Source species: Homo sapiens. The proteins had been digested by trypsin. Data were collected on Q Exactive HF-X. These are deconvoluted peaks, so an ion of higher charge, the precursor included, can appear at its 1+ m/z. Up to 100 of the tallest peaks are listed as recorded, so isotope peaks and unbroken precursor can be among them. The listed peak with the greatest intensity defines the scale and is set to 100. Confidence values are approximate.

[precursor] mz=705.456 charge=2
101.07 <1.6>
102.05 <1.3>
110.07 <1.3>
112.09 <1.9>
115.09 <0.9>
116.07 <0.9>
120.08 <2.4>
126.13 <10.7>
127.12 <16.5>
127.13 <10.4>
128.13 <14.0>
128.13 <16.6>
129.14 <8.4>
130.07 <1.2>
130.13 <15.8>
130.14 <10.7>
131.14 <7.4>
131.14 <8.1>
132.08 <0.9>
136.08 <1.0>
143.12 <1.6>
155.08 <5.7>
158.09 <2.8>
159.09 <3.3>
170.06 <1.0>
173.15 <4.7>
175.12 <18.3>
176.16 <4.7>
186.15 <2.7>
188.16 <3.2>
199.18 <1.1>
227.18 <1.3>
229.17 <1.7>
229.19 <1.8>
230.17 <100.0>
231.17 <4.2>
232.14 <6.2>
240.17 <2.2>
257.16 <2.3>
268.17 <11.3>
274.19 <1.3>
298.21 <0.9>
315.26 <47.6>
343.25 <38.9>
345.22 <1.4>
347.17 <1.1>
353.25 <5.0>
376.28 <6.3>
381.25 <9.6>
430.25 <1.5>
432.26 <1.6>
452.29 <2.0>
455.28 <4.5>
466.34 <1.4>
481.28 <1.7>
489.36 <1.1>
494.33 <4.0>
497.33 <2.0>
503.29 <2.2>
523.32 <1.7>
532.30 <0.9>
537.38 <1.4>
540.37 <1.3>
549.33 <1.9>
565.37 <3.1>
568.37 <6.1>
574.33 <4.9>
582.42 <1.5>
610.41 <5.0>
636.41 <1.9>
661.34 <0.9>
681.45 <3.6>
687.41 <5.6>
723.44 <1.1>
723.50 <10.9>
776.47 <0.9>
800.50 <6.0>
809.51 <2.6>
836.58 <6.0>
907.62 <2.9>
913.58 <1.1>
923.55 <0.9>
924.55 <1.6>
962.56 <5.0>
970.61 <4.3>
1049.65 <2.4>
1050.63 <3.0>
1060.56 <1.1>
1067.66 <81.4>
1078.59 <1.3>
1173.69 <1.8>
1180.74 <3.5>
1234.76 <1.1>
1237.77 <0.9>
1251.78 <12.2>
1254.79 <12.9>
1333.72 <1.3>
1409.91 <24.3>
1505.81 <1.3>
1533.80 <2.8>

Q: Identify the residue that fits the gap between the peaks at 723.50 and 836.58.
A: With a residue mass of 113.08, leucine or isoleucine (L/I) matches the gap of 113.08.

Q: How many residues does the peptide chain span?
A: Length: 12 residues.

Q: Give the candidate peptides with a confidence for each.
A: (tmt)-IPGIIIAASAVR (firm)

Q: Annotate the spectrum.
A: whole tag 230.17 | y11 1067.66 | a1 315.26 | b1 343.25 | prec 1409.91 | y1 175.12 | reporter ion 128.13 | reporter ion 127.12 | reporter ion 130.13 | reporter ion 128.13 | int(PGI) 268.17 | b5 723.50 | reporter ion 126.13 | reporter ion 130.14 | reporter ion 127.13 | int(PGII) 381.25 | reporter ion 129.14 | reporter ion 131.14 | reporter ion 131.14 | b6 836.58 | y8 800.50 | int(PG) 155.08 | y7 687.41 | b4 610.41 | y6 574.33 | y10 970.61 | whole tag isotope 231.17 | int(PGIII) 494.33 | int(PGIIIA) 565.37 | y11-NH3 1050.63 | b7 907.62 | y1-NH3 158.09 | y11-H2O 1049.65 | y2-NH3 257.16 | y5 503.29 | b3 497.33 | immonium R-NH3 112.09 | y4 432.26 | a4 582.42 | y3 345.22 | int(II) 227.18 | y2 274.19 | int(II-CO) 199.18 | y9 913.58 | int(IIA) 298.21

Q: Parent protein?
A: DNA replication licensing factor MCM5 (MCM5, P33992), residues 151 to 162.

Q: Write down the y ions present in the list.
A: y1, y2, y3, y4, y5, y6, y7, y8, y9, y10 and y11.